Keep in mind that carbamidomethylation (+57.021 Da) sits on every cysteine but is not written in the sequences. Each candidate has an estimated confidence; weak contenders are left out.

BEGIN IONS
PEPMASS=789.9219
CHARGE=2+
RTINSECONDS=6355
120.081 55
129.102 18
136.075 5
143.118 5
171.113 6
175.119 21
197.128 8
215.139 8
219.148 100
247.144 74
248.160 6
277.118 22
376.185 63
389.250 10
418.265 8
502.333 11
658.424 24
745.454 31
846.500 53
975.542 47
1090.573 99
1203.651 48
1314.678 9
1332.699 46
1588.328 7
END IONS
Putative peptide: VFEIN[Deamidated]ETSGVITLR
Match probability: 99%
Bond coverage: 10 of 13 | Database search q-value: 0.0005 | Protein: Protein dachsous (ds, A0A2B4RUG8) | Protein's organism: Stylophora pistillata
Labelled peaks: {"y1": 175.119, "y3": 389.250, "y4": 502.333, "y6": 658.424, "y7": 745.454, "y8": 846.500, "y9": 975.542, "y10": 1090.573, "y11": 1203.651, "y12": 1332.699, "b2": 247.144, "b3": 376.185, "y12-H2O": 1314.678, "a2": 219.148, "internal-IT-H2O": 197.128, "internal-IT": 215.139, "internal-FE": 277.118, "Imm-F": 120.081}

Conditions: The sample comes from Stylophora pistillata. Conditions of this sample: material: skeleton (cleaned skeletal powder); treatment: BS3 cross-linking; extract: EDTA-soluble skeletal organic matrix. The protease here was trypsin. Instrument used: Q Exactive HF.